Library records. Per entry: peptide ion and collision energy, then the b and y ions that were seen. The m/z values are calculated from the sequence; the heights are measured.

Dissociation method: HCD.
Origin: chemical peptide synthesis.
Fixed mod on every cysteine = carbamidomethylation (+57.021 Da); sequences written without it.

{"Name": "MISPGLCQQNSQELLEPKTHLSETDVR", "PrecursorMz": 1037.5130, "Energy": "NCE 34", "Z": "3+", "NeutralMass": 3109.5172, "msms": [[175.119, 0.117, "y1"], [245.132, 0.174, "b2"], [274.187, 1.000, "y2"], [332.164, 0.091, "b3"], [389.214, 0.017, "y3"], [478.743, 0.018, "y8(2+)"], [486.238, 0.033, "b5"], [490.262, 0.070, "y4"], [529.267, 0.031, "y9(2+)"], [593.315, 0.020, "y10(2+)"], [599.322, 0.013, "b6"], [619.305, 0.023, "y5"], [641.841, 0.249, "y11(2+)"], [706.337, 0.187, "y6"], [762.904, 0.020, "y13(2+)"], [819.421, 0.147, "y7"], [883.968, 0.012, "y15(2+)"], [947.997, 0.015, "y16(2+)"], [956.480, 0.242, "y8"], [991.513, 0.063, "y17(2+)"], [1048.535, 0.062, "y18(2+)"], [1057.527, 0.152, "y9"], [1112.564, 0.037, "y19(2+)"], [1176.593, 0.032, "y20(2+)"], [1185.622, 0.029, "y10"], [1256.608, 0.099, "y21(2+)"], [1282.675, 0.351, "y11"], [1341.661, 0.038, "y23(2+)"], [1390.188, 0.030, "y24(2+)"], [1411.718, 0.106, "y12"], [1524.802, 0.055, "y13"], [1637.886, 0.020, "y14"]]}

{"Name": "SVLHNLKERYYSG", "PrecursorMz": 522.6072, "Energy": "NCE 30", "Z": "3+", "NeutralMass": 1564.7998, "msms": [[163.071, 0.098, "y2"], [187.108, 0.208, "b2"], [300.192, 0.014, "b3"], [326.135, 0.010, "y3"], [437.251, 0.017, "b4"], [451.722, 0.027, "y7(2+)"], [508.264, 0.008, "y8(2+)"], [539.312, 0.022, "b9(2+)"], [551.294, 0.025, "b5"], [565.285, 0.082, "y9(2+)"], [620.844, 0.021, "b10(2+)"], [633.815, 0.460, "y10(2+)"], [645.299, 0.047, "y5"], [664.378, 0.033, "b6"], [690.357, 1.000, "y11(2+)"], [702.375, 0.065, "b11(2+)"], [739.891, 0.046, "y12(2+)"], [745.891, 0.029, "b12(2+)"], [774.342, 0.144, "y6"], [902.437, 0.061, "y7"], [1015.521, 0.029, "y8"], [1129.564, 0.105, "y9"]]}

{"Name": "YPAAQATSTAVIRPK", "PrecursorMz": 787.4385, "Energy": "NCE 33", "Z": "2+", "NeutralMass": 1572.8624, "msms": [[147.113, 0.468, "y1"], [261.123, 0.430, "b2"], [332.160, 0.429, "b3"], [400.267, 0.149, "y3"], [403.198, 0.328, "b4"], [531.256, 0.280, "b5"], [612.419, 0.230, "y5"], [665.859, 0.181, "b13(2+)"], [683.456, 0.250, "y6"], [705.907, 0.680, "y14(2+)"], [784.504, 0.161, "y7"], [871.536, 0.450, "y8"], [972.584, 1.000, "y9"], [1043.621, 0.941, "y10"], [1171.679, 0.645, "y11"], [1242.716, 0.558, "y12"], [1313.754, 0.407, "y13"], [1410.806, 0.137, "y14"]]}

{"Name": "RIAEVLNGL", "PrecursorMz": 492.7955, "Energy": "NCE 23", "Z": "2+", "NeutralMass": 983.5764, "msms": [[132.102, 0.139, "y1"], [189.123, 0.383, "y2"], [270.192, 0.016, "b2"], [303.166, 0.211, "y3"], [341.230, 0.043, "b3"], [341.716, 0.094, "b6(2+)"], [398.737, 0.063, "b7(2+)"], [416.250, 0.051, "y4"], [427.248, 0.333, "b8(2+)"], [470.272, 0.198, "b4"], [515.319, 0.012, "y5"], [569.341, 1.000, "b5"], [682.425, 0.873, "b6"], [796.468, 0.615, "b7"], [853.489, 0.301, "b8"]]}

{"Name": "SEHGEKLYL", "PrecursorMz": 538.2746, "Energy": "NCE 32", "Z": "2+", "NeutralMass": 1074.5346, "msms": [[132.102, 0.174, "y1"], [217.082, 0.133, "b2"], [295.165, 0.670, "y2"], [334.654, 0.031, "b6(2+)"], [354.141, 0.349, "b3"], [391.196, 0.172, "b7(2+)"], [408.249, 0.008, "y3"], [411.162, 0.122, "b4"], [430.237, 1.000, "y7(2+)"], [472.727, 0.275, "b8(2+)"], [494.759, 0.045, "y8(2+)"], [536.344, 0.062, "y4"], [540.205, 0.324, "b5"], [665.387, 0.032, "y5"], [668.300, 0.401, "b6"], [722.408, 0.231, "y6"], [781.384, 0.435, "b7"], [859.467, 0.178, "y7"], [944.447, 0.098, "b8"]]}

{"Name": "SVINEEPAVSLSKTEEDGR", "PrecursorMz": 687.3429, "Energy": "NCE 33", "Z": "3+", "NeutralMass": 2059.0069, "msms": [[175.119, 0.064, "y1"], [187.108, 0.371, "b2"], [232.140, 0.330, "y2"], [300.192, 0.029, "b3"], [347.167, 0.032, "y3"], [476.210, 0.051, "y4"], [561.275, 0.115, "y10(2+)"], [605.253, 0.017, "y5"], [610.810, 0.064, "y11(2+)"], [646.328, 0.069, "y12(2+)"], [694.854, 1.000, "y13(2+)"], [706.300, 0.206, "y6"], [759.376, 0.123, "y14(2+)"], [823.897, 0.179, "y15(2+)"], [834.395, 0.125, "y7"], [880.919, 0.247, "y16(2+)"], [921.427, 0.231, "y8"], [937.461, 0.114, "y17(2+)"], [1034.511, 0.123, "y9"], [1121.543, 0.401, "y10"], [1220.612, 0.101, "y11"], [1291.649, 0.033, "y12"], [1388.702, 0.312, "y13"]]}

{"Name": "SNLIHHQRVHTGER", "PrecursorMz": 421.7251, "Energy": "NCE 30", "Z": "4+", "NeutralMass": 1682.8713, "msms": [[175.119, 0.175, "y1"], [202.082, 0.221, "b2"], [231.619, 0.028, "y4(2+)"], [300.148, 0.013, "y5(2+)"], [304.162, 0.021, "y2"], [315.166, 0.061, "b3"], [361.183, 0.106, "y3"], [373.864, 0.194, "y9(3+)"], [419.550, 0.890, "y10(3+)"], [457.245, 0.186, "y11(3+)"], [460.913, 0.090, "b12(3+)"], [462.231, 0.124, "y4"], [491.762, 0.297, "y8(2+)"], [493.768, 0.018, "b8(2+)"], [494.939, 0.275, "y12(3+)"], [532.954, 0.139, "y13(3+)"], [560.292, 1.000, "y9(2+)"], [599.290, 0.064, "y5"], [628.821, 0.518, "y10(2+)"], [685.363, 0.146, "y11(2+)"], [690.866, 0.152, "b12(2+)"], [698.358, 0.036, "y6"], [702.368, 0.022, "b6"]]}